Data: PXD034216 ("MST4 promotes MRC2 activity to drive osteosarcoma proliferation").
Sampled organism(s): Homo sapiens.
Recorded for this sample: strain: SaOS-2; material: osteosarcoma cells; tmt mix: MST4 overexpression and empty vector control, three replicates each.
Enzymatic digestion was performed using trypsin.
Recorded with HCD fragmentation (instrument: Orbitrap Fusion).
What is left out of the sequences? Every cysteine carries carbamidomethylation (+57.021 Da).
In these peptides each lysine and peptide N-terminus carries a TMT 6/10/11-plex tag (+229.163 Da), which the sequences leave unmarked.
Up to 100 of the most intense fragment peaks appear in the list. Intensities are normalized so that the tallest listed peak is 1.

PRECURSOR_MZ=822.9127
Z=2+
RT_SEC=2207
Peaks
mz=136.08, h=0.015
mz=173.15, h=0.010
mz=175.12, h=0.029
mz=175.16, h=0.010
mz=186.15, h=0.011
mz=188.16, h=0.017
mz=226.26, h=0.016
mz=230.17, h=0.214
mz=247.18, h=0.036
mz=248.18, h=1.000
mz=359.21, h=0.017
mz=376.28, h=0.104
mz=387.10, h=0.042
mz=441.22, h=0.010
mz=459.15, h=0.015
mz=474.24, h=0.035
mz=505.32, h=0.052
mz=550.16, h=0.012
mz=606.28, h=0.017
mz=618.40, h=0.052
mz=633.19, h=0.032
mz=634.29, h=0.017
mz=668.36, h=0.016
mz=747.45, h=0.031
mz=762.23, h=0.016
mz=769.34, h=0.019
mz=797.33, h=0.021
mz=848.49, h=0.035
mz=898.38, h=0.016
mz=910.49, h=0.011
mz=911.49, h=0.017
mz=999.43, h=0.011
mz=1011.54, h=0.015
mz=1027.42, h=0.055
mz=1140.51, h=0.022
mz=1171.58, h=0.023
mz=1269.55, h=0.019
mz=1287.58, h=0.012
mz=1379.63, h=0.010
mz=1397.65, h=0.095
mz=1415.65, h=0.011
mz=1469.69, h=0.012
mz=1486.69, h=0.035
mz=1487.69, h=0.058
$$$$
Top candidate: ESGM(ox)TM(ox)EELK (uncertain, 45%); or ESGM(ox)TM(ox)ELEK (uncertain, 40%); or another sequence or form (outside chance, 15%)
Neutral mass: 1643.811 Da
Interpreted peaks under the best match: 230.17 [intact tag] | 359.21 [b1] | 376.28 [y1] | 618.40 [y3] | 747.45 [y4] | 898.38 [b6] | 999.43 [a7] | 1027.42 [b7] | 1269.55 [b9]